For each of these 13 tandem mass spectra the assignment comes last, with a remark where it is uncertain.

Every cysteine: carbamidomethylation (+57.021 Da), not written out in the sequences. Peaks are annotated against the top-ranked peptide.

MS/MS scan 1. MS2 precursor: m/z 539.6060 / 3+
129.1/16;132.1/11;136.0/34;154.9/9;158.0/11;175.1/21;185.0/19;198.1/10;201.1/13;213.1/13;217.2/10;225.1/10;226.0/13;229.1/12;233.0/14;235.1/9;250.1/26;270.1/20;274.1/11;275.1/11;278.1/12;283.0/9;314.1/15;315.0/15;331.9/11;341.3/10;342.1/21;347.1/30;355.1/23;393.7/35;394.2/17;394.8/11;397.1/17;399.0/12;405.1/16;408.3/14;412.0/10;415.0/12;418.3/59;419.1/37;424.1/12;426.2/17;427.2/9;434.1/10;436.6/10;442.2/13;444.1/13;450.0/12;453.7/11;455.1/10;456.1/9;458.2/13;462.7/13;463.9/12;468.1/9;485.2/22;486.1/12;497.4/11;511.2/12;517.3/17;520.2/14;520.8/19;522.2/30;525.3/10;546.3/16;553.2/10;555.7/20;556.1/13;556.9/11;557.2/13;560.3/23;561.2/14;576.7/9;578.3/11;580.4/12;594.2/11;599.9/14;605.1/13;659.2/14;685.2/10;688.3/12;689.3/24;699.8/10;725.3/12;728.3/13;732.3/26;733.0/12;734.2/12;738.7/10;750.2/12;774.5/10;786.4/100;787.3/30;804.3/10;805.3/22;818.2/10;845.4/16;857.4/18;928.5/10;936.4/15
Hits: not identified

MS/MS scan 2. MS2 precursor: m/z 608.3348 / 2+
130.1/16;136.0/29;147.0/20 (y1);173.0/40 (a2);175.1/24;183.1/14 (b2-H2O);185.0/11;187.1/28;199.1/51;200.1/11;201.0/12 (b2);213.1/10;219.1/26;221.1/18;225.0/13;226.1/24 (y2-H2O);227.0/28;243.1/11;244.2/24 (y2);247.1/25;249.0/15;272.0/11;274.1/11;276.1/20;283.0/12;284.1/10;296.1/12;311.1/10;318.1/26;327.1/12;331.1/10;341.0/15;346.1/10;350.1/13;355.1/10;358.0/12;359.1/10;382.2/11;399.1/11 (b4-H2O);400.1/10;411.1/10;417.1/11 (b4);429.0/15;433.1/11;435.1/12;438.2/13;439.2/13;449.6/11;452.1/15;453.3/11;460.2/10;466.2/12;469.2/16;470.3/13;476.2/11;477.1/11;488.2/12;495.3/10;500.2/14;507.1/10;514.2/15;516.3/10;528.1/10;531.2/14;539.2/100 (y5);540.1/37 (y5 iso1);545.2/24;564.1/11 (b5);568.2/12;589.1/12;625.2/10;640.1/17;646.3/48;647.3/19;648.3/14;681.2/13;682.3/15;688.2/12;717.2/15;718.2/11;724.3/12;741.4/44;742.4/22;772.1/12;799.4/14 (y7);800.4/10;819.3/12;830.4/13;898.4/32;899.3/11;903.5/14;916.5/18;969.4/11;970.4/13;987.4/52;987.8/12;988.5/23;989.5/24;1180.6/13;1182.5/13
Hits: {"SLDTFIPPTPK": "likely"}

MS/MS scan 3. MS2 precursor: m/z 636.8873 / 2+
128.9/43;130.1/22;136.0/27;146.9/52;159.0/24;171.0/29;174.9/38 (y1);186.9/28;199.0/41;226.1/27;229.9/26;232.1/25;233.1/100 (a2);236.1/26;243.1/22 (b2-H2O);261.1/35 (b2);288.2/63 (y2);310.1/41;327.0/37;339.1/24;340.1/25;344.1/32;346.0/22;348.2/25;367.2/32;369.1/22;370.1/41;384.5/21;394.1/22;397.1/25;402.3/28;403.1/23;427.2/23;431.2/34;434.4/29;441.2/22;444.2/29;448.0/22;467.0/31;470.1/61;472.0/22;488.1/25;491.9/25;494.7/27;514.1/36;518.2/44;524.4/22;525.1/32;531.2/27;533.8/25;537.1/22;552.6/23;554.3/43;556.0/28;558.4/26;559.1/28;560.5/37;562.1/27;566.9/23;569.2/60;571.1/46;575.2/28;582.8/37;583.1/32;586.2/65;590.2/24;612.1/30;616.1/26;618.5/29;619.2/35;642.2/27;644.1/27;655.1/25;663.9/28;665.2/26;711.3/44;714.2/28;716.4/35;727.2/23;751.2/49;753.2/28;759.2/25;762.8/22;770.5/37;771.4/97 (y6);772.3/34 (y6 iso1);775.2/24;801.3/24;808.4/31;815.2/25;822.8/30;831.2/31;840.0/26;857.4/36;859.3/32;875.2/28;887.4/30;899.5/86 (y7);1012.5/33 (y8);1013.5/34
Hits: {"FIIQLQELIR": "possible"}

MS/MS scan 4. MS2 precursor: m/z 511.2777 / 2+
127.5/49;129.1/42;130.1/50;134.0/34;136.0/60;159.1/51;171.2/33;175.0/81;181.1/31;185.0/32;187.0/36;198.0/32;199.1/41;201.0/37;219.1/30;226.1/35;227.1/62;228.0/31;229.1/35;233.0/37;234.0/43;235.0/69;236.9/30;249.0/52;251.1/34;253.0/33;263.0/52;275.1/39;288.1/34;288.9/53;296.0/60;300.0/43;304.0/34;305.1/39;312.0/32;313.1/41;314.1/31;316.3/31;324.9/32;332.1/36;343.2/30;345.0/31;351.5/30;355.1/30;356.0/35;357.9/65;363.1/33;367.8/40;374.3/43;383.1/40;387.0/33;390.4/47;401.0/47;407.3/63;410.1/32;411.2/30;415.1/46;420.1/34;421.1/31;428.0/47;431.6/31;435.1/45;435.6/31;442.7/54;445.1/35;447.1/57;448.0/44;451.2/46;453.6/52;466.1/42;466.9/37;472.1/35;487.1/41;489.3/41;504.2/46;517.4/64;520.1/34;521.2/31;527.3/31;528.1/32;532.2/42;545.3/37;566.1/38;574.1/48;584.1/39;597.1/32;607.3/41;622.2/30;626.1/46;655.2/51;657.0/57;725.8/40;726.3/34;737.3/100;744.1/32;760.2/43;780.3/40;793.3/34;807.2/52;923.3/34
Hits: no peptide assigned

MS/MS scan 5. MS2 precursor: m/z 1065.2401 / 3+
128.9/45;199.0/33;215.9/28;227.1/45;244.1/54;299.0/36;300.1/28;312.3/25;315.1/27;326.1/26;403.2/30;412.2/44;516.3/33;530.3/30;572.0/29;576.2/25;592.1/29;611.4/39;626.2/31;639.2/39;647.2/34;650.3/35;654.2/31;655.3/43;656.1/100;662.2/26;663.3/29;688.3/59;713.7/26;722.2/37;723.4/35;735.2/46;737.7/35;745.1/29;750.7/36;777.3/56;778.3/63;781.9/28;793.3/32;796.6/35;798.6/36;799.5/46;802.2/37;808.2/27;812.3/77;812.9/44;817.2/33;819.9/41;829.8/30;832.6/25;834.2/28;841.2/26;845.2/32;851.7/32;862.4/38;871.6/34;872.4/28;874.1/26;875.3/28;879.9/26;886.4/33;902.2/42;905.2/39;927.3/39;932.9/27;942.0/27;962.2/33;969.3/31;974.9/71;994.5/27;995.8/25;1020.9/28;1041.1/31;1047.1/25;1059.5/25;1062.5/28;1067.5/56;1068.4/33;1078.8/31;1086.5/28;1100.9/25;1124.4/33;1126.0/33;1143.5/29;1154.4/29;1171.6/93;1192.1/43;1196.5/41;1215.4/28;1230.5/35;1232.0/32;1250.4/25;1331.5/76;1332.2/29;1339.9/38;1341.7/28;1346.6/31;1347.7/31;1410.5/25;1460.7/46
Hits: not identified

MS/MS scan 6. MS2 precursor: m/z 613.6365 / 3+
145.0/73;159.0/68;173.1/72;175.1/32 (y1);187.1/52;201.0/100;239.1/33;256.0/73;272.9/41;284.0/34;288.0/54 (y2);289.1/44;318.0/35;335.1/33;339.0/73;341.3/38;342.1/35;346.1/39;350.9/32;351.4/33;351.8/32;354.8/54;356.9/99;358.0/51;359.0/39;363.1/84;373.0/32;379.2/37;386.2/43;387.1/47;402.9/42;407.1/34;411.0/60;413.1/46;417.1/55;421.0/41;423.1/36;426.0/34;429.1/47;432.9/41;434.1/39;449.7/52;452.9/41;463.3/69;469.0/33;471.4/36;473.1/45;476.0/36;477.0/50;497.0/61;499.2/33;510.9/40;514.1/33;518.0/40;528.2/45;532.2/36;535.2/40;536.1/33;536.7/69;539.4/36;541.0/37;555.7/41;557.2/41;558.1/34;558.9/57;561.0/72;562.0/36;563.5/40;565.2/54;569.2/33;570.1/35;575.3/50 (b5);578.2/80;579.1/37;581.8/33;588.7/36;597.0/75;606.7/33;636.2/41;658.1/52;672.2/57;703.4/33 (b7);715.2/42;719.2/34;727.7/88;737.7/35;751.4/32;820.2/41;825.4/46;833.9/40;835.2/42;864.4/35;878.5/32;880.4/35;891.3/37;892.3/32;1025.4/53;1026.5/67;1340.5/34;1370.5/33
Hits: {"M[Oxidation]AQDLAGYSLGEADLLR": "unlikely"}

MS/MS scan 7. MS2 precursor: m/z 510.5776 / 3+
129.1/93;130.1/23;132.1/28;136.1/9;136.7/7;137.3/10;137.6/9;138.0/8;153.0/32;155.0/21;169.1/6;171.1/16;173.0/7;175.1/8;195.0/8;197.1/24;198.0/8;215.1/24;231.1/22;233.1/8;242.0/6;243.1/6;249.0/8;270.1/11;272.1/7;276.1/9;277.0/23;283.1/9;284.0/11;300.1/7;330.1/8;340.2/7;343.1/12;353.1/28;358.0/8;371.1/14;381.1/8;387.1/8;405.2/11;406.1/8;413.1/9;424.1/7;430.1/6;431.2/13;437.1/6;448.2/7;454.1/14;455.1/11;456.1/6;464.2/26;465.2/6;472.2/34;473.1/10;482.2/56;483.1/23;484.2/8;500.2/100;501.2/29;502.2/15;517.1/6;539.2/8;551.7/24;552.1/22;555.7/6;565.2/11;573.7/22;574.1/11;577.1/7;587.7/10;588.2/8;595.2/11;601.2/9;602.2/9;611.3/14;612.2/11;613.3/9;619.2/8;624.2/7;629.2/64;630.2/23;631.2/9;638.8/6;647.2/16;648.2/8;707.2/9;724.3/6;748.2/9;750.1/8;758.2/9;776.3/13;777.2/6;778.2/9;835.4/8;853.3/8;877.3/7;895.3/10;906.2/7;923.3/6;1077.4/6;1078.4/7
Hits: no confident match

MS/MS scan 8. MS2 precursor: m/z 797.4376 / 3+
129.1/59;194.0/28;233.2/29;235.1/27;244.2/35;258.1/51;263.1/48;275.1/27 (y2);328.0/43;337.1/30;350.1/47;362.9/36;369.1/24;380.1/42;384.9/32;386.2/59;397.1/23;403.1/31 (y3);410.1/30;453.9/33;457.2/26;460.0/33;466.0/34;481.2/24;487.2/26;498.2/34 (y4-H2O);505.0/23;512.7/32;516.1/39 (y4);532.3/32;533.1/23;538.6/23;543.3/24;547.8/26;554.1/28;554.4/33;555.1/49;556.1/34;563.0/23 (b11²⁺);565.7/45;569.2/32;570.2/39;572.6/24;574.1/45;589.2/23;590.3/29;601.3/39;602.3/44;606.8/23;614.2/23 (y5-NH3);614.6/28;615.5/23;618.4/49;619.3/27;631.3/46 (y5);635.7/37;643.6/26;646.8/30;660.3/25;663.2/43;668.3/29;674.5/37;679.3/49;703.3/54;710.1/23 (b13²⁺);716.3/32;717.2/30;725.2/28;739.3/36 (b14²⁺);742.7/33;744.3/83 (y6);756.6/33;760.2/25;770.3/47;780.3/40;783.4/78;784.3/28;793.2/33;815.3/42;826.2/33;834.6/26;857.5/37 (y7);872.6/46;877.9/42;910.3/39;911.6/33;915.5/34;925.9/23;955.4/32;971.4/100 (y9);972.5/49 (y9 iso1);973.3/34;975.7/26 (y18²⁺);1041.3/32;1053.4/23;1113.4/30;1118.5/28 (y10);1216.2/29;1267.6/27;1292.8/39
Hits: {"LTKPGTGELLDFFGGLLDLQQK": "confident"}
Calculated mass: 2389.2893 Da
Precursor error: +0.7 ppm
Taxon: Trichodesmium erythraeum
Order not fixed by the main ion series: L1-P4, G5-D11, Q21-K22

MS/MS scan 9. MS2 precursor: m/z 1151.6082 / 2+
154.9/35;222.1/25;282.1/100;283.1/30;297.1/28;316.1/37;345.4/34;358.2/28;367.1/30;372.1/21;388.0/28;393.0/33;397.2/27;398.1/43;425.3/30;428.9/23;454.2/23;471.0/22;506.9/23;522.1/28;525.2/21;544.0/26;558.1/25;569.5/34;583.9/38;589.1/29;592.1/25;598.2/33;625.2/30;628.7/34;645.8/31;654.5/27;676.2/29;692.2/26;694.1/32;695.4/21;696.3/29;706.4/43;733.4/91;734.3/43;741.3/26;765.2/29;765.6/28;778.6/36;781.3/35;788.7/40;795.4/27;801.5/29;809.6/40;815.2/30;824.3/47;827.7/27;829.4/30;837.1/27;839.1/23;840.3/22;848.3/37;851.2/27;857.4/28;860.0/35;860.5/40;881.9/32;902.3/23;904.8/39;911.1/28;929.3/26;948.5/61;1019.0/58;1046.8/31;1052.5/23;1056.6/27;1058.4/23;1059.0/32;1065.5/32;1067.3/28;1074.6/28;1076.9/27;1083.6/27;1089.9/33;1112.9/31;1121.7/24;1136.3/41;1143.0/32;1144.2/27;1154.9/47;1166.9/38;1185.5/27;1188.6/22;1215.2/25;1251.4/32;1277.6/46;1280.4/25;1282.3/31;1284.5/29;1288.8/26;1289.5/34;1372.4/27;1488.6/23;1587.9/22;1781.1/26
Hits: no peptide assigned

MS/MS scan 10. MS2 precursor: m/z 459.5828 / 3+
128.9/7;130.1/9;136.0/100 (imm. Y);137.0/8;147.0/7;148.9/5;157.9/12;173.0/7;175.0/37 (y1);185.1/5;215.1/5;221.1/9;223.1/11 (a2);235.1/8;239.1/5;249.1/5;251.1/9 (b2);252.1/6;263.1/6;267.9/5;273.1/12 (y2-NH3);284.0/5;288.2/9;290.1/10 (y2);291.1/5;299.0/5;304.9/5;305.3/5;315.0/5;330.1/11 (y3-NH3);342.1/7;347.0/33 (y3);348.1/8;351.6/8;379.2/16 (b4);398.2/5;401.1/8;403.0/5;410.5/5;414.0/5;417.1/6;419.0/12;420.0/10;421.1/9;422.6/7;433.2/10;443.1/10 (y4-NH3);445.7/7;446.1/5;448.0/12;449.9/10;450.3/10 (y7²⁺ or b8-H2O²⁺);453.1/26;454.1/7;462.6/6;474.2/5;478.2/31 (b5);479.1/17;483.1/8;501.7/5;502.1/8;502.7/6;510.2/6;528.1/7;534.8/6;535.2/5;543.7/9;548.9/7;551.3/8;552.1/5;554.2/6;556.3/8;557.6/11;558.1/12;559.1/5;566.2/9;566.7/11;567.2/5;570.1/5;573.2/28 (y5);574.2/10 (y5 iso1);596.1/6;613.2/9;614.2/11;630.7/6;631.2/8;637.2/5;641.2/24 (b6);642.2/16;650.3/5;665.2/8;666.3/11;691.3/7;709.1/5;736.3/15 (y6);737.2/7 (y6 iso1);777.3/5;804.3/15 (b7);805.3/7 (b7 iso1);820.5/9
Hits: {"HIGAVYYLLGDR": "probable"}
Calculated mass: 1375.7248 Da
Precursor error: +1.3 ppm
Taxon: Trichodesmium erythraeum
Order not fixed by the main ion series: H1-I2, G3-A4

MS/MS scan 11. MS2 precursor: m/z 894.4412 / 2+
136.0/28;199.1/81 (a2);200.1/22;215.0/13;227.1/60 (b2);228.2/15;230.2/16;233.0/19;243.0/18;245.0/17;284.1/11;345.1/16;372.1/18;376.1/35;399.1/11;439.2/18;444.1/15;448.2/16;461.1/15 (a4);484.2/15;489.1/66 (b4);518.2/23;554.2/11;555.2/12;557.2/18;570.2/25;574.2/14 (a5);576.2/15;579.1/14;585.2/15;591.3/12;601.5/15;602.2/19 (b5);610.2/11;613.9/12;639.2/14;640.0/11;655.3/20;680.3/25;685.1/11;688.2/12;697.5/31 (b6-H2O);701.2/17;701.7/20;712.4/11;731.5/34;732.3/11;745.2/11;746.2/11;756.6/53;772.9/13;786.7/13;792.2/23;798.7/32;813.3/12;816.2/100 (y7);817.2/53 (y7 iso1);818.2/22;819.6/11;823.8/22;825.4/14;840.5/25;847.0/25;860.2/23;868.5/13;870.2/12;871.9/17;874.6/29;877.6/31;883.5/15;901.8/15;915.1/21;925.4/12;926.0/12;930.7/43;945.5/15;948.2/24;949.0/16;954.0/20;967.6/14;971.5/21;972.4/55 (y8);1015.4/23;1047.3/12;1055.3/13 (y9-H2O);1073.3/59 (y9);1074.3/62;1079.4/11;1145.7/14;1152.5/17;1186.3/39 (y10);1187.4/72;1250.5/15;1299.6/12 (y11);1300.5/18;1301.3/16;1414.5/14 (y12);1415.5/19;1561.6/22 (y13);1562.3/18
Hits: {"ILFDIITRPPDEDED": "likely"}

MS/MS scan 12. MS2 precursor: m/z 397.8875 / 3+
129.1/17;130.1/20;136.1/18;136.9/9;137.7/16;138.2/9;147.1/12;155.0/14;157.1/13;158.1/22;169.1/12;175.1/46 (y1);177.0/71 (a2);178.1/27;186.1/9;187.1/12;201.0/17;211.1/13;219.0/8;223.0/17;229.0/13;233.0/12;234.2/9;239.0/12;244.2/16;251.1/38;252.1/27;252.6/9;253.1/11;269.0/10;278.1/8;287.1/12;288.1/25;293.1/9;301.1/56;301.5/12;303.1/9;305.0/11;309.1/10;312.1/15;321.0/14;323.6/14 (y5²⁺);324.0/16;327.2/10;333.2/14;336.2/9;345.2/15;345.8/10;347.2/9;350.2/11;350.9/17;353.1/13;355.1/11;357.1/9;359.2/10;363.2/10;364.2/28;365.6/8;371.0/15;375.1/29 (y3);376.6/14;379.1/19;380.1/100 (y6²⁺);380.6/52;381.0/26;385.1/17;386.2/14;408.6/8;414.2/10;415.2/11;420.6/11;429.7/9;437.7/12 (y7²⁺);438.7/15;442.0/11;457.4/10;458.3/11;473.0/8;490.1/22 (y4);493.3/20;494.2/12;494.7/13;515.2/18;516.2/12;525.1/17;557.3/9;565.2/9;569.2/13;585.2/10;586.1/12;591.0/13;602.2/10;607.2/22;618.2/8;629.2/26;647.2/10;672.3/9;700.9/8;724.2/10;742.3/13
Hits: {"GFLDIRDTVR": "confident"}
Calculated mass: 1190.6408 Da
Precursor error: -0.1 ppm
Taxon: Trichodesmium erythraeum
Order not fixed by the main ion series: G1-L3, T8-V9

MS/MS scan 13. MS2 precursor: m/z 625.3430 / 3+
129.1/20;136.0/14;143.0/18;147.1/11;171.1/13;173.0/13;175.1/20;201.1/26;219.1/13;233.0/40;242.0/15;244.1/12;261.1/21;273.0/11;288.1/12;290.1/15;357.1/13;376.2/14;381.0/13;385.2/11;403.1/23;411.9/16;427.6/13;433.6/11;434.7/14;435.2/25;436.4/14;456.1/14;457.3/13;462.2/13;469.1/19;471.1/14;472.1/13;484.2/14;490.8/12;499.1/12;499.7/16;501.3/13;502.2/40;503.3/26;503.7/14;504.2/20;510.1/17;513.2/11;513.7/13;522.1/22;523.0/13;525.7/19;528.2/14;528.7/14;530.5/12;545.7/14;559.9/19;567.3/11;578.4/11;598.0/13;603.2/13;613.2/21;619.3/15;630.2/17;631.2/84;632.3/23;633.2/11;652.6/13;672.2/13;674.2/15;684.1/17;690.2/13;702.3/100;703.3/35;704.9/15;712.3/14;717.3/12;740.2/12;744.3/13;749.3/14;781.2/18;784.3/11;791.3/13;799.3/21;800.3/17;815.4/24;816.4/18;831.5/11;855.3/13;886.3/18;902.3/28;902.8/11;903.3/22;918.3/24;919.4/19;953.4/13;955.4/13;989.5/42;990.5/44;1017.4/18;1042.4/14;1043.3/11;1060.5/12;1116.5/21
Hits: no peptide assigned

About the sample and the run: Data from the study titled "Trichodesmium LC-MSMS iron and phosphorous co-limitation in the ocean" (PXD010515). The sample material stems from Trichodesmium erythraeum IMS101. The sample: strain: IMS101. The protein sample was treated with trypsin for digestion. The data come from Orbitrap Fusion. MS2 resolution: low (0.5 m/z tolerance).